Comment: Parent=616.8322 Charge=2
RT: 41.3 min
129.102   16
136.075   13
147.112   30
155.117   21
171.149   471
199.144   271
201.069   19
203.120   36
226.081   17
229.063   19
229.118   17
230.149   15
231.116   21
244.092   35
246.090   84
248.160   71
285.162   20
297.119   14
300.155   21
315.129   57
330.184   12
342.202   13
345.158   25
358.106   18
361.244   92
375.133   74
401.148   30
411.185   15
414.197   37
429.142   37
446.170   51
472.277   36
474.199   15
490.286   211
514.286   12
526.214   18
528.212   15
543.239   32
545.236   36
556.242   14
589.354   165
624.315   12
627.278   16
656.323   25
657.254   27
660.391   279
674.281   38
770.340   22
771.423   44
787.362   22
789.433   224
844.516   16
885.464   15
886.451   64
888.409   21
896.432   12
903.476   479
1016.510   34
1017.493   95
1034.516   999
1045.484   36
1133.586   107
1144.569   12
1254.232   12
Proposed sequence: VVMNEAVELTK [99%]
Molecular formula: C53H93N13O18S; Theoretical neutral mass: 1231.6482 Da; Intensity explained: 88%; Bond coverage: 10 of 10; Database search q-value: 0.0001; Source protein: Transcription antitermination protein NusB (nusB, P65577); Protein positions: 99-109; Protein's organism: Staphylococcus aureus; Neutral mass: 1231.650 Da
Marked peaks: 147.112 -> y1, 248.160 -> y2, 361.244 -> y3, 490.286 -> y4, 589.354 -> y5, 660.391 -> y6, 789.433 -> y7, 903.476 -> y8, 1034.516 -> y9, 1133.586 -> y10, 199.144 -> b2, 330.184 -> b3, 129.102 -> y1-H2O, 230.149 -> y2-H2O, 472.277 -> y4-H2O, 771.423 -> y7-H2O, 885.464 -> y8-H2O, 886.451 -> y8-NH3, 1016.510 -> y9-H2O, 1017.493 -> y9-NH3, 556.242 -> b5-NH3, 627.278 -> b6-NH3, 171.149 -> a2, 203.120 -> internal VM-CO, 226.081 -> internal NE-H2O, 229.118 -> internal VE, 231.116 -> internal VM, 244.092 -> internal NE, 246.090 -> internal MN, 297.119 -> internal NEA-H2O, 300.155 -> internal EAV, 315.129 -> internal NEA, 342.202 -> internal VEL, 345.158 -> internal VMN, 375.133 -> internal MNE, 414.197 -> internal NEAV, 446.170 -> internal MNEA, 474.199 -> internal VMNE

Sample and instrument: Sample from Staphylococcus aureus. Sample details: extract: insoluble protein fraction, trypsin digest. Enzymatic digestion was performed using trypsin. Which instrument? Q Exactive.